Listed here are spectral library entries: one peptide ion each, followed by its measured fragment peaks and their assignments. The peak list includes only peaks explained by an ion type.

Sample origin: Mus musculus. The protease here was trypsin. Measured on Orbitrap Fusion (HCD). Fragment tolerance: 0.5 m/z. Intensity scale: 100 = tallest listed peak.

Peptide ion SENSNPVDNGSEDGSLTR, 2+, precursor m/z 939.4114
  [175.13,16%] (y1)
  [217.07,16%] (b2)
  [276.13,6%] (y2)
  [331.09,10%] (b3)
  [400.25,8%] (b4-H2O)
  [452.17,11%] (y9-H2O++)
  [514.17,13%] (b5-H2O)
  [515.17,15%] (b5-NH3)
  [532.32,10%] (b5)
  [533.37,29%] (y5)
  [648.27,14%] (y6)
  [673.96,38%] (y13++)
  [731.10,11%] (y14++)
  [765.54,12%] (y15-H2O++)
  [777.55,11%] (y7)
  [843.42,10%] (b8)
  [921.46,52%] (y9)
  [922.41,30%] (y9 isotope)
  [930.26,41%] (prec-H2O++)
  [1035.56,33%] (y10)
  [1036.60,16%] (y10 isotope)
  [1101.51,5%] (b11)
  [1132.38,8%] (y11-H2O)
  [1150.50,42%] (y11)
  [1151.51,22%] (y11 isotope)
  [1249.68,10%] (y12)
  [1328.64,5%] (y13-H2O)
  [1329.58,8%] (y13-NH3)
  [1346.62,100%] (y13)
  [1347.56,48%] (y13 isotope)
Posterior probability: 0.99